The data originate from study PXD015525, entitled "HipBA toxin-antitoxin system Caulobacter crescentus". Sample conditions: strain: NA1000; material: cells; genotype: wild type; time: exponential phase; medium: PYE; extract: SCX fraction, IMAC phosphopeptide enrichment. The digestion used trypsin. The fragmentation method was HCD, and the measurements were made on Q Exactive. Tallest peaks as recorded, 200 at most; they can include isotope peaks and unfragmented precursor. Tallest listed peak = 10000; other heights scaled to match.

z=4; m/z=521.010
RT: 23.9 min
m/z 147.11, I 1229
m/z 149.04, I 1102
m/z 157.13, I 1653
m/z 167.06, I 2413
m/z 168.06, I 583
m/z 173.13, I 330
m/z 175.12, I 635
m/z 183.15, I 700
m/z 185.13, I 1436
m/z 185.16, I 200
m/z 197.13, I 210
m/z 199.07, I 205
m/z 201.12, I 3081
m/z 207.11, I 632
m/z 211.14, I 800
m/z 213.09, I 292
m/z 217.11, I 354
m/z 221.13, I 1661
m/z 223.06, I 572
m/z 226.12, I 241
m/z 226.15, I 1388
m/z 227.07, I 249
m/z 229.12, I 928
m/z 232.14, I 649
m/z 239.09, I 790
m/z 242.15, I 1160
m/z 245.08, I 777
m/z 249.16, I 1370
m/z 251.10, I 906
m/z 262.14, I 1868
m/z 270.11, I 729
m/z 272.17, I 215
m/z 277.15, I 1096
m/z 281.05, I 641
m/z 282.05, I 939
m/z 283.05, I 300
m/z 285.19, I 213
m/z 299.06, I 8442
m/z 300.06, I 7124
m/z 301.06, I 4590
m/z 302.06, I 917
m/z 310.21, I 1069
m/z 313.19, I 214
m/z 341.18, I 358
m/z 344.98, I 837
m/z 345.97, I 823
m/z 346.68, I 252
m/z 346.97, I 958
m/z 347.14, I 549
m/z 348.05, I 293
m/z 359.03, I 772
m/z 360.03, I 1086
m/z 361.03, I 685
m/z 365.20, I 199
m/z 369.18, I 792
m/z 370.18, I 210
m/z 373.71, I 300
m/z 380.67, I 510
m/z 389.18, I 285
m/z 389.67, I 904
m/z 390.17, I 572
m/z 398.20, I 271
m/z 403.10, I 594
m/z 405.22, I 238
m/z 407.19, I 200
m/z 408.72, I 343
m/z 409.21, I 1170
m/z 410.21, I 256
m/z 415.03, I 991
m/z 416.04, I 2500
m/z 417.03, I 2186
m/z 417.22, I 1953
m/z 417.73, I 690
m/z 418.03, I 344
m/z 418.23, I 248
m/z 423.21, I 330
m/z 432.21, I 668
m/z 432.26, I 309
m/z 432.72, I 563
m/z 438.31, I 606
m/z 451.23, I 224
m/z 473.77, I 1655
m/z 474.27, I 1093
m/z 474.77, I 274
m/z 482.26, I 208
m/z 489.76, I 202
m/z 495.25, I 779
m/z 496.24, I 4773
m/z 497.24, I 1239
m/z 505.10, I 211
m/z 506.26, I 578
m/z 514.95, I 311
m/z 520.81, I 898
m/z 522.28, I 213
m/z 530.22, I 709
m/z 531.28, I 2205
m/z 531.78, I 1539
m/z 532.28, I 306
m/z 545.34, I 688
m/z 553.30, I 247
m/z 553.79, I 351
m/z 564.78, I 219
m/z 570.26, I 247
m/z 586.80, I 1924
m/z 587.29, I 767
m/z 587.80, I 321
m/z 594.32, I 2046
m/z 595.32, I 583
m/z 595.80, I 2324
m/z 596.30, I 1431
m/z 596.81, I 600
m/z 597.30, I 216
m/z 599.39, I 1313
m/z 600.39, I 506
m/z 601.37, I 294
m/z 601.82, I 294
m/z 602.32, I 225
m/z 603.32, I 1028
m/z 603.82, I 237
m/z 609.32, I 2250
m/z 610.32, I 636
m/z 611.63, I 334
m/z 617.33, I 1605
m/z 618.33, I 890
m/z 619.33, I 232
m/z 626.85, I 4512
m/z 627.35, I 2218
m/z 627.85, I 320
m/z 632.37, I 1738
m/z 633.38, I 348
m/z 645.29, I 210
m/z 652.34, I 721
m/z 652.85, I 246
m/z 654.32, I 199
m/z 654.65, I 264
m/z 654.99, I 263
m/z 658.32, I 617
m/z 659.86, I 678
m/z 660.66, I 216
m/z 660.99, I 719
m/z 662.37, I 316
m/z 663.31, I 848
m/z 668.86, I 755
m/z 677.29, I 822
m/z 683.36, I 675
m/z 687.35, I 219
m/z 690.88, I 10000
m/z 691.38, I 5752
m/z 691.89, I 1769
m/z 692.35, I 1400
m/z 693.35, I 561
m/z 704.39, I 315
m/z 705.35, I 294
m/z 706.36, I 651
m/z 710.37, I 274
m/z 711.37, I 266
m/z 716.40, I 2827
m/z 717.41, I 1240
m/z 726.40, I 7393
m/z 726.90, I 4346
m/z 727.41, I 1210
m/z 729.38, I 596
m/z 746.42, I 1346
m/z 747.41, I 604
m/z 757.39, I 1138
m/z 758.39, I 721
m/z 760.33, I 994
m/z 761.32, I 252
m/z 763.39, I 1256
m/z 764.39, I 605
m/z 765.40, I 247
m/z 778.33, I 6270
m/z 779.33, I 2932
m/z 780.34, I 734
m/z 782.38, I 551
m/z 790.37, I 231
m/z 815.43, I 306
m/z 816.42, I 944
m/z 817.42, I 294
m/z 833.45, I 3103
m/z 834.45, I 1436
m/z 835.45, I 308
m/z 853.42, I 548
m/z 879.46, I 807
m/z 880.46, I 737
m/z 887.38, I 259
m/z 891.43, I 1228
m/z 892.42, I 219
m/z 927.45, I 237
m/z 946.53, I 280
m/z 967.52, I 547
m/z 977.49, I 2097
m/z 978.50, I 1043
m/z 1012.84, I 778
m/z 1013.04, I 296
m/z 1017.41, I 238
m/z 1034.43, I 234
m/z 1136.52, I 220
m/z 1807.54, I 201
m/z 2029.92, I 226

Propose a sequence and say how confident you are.
TFREEDLEDLSNSIREK (prob. 0.99)

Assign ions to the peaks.
  147.11 y1
  221.13 a2
  365.20 y6-17^2+
  373.71 y6^2+
  380.67 b6-18^2+
  389.67 b6^2+
  390.17 b6^2+ isotope
  405.22 b3
  408.72 y7-17^2+
  417.22 y7^2+
  417.73 y7^2+ isotope
  418.23 y7^2+ 2nd isotope
  473.77 y8^2+
  474.27 y8^2+ isotope
  530.22 REED internal
  531.28 y9^2+
  531.78 y9^2+ isotope
  532.28 y9^2+ 2nd isotope
  545.34 y4
  586.80 y10-18^2+
  587.29 y10-18^2+ isotope
  587.80 y10-18^2+ 2nd isotope
  595.80 y10^2+
  596.30 y10^2+ isotope
  596.81 y10^2+ 2nd isotope
  611.63 y15^3+
  632.37 y5
  633.38 y5 isotope
  652.34 y11^2+
  660.66 y16^3+
  663.31 b5
  729.38 y6-17
  746.42 y6
  760.33 b6-18
  761.32 b6-18 isotope
  778.33 b6
  779.33 b6 isotope
  780.34 b6 2nd isotope
  815.43 y7-18
  816.42 y7-17
  817.42 y7-17 isotope
  833.45 y7
  834.45 y7 isotope
  835.45 y7 2nd isotope
  891.43 b7
  892.42 b7 isotope
  946.53 y8
Likely interfering peptide: DYKPIVYPKPDGVISFDK, charge 4, m/z 521.03; its peaks: y2 262.14, b3 407.19, y4 496.24, y5 609.32, b5 617.33, b6 716.40, b7 879.46, y9 977.49